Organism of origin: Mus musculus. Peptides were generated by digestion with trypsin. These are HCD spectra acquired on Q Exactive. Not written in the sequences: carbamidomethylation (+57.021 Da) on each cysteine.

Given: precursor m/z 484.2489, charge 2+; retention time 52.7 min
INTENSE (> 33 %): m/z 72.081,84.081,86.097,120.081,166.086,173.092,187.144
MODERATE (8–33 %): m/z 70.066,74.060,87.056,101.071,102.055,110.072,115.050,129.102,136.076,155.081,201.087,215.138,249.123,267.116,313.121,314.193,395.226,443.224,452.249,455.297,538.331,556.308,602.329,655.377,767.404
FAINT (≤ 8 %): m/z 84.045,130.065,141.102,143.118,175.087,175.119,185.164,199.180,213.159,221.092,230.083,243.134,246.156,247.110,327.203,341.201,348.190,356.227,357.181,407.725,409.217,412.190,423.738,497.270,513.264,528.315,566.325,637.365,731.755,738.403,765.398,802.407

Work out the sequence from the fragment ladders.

With m/z 484.2489 and charge 2+, the precursor has a neutral mass of 966.483 Da.

y ladder, read from the C-terminal end, beginning with water plus a proton (19.018):
y1 166.086: +147.068 = F
y2 313.121: +147.035 = M(+15.99)
y3 412.190: +99.069 = V
y 767.404: +355.214 = an open gap
Step from the final y ion to the whole peptide (MH+): 200.09 = a mass that would fit A + E

From a start of one proton (1.007), the b ions read from the N-terminal end:
b2 201.087: +200.080 = a mass that would fit A + E
b 443.224: +242.137 = a mass that would fit E + L/I, or K + N
b 556.308: +113.084 = L/I
b 655.377: +99.069 = V
b 802.407: +147.030 = M(+15.99)
Last b -> MH+ - H2O (whole peptide): 147.07 = F

Reading, N- to C-terminus: [gap 200.080][gap 242.137]LVM[+15.9949]F (unresolved stretches are given as masses). Mass does not tell L from I, so L stands for either.

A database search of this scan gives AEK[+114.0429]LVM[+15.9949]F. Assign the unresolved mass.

- AE: calculated 200.080, observed 200.080
- K[+114.0429]: calculated 242.138, observed 242.137
Whole peptide: calculated 966.484 Da, measured 966.483.

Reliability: very high, 98%
Assignments: 72.081 is imm. V, 84.045 is imm. E-H2O, 86.097 is imm. L/I, 102.055 is imm. E, 120.081 is imm. F, 166.086 is y1, 173.092 is a2, 185.164 is internal LV-CO, 201.087 is b2, 213.159 is internal LV, 247.110 is internal VM[+15.9949], 249.123 is y2-CH4SO, 313.121 is y2, 348.190 is y3-CH4SO, 356.227 is internal K[+114.0429]L, 412.190 is y3, 443.224 is b3, 452.249 is parent-CH4SO²⁺, 455.297 is internal K[+114.0429]LV, 528.315 is a4, 556.308 is b4, 602.329 is internal K[+114.0429]LVM[+15.9949], 637.365 is b5-H2O, 655.377 is b5, 767.404 is y5, 802.407 is b6